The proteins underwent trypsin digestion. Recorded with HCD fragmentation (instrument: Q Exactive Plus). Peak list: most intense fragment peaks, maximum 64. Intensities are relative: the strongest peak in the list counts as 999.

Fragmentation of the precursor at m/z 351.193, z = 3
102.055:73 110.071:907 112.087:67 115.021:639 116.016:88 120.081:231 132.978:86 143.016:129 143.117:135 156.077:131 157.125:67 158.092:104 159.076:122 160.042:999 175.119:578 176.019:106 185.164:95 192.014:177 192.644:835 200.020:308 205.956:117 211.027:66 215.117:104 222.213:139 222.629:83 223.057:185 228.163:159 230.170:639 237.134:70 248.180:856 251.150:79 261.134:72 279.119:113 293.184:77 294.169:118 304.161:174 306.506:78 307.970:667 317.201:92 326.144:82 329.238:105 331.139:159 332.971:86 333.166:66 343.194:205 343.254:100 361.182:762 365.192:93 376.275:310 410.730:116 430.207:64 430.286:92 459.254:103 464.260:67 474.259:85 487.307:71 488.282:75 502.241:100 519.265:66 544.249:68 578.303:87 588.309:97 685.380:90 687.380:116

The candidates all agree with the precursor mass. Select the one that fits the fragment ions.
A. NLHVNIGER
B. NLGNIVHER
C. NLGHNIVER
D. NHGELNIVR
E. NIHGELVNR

Select A (NLHVNIGER). Compare the matched b and y ions: 8 for A, 2 for B, 2 for C, 1 for D and 3 for E.

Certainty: almost certain
Labelled peaks:
102.055  Imm-E
110.071  Imm-H
112.087  Imm-R-NH3
158.092  y1-NH3
175.119  y1
304.161  y2
361.182  y3
365.192  b3
464.260  b4
578.303  b5
588.309  y5
687.380  y6